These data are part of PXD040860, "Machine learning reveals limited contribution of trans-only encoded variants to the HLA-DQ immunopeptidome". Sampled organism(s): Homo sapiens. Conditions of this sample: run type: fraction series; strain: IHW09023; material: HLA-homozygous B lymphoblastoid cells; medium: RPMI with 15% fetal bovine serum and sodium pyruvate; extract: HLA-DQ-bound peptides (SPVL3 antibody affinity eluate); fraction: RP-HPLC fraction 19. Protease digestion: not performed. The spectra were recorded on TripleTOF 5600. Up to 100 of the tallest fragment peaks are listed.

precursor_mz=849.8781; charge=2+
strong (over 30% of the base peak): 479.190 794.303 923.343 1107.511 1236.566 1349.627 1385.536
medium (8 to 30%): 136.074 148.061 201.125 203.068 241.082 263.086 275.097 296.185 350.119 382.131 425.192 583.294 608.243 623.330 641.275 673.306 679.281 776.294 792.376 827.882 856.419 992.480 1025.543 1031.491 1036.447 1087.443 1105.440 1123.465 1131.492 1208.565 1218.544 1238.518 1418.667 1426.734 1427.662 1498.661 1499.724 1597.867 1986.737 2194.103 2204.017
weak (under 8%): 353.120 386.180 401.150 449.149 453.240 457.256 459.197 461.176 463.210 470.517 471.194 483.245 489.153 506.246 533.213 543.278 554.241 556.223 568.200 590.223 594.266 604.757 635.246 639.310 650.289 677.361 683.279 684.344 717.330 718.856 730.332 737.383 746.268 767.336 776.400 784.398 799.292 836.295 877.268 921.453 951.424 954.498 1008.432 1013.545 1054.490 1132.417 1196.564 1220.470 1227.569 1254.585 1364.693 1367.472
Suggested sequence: ISIPEHDEADEISDE
Match confidence: probable, 90%
Competing matches: none
PTMs: none | Elemental formula: C70H107N17O32 | Error: +8.7 ppm | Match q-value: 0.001 | From protein: CD166 antigen (ALCAM, Q13740) | Location: 503-517 | Species: Homo sapiens | Precursor neutral mass: 1697.742 Da | Residues the ladder does not order: I1-S2, P4-H6
Identified fragments: y1+ at 148.061 | b2+ at 201.125 | y2+ at 263.086 | y3+ at 350.119 | y4+ at 463.210 | internal PEHD at 479.190 | b10++ at 554.241 | internal PEHDE at 608.243 | b6+ at 677.361 | internal PEHDEA at 679.281 | b13++ at 718.856 | b14-H2O++ at 767.336 | b7+ at 792.376 | b8+ at 921.453 | b9+ at 992.480 | b10+ at 1107.511 | a11+ at 1208.565 | b11-H2O+ at 1218.544 | b11+ at 1236.566 | b12+ at 1349.627 | y12-H2O+ at 1367.472 | y12+ at 1385.536 | b13-H2O+ at 1418.667 | y13+ at 1498.661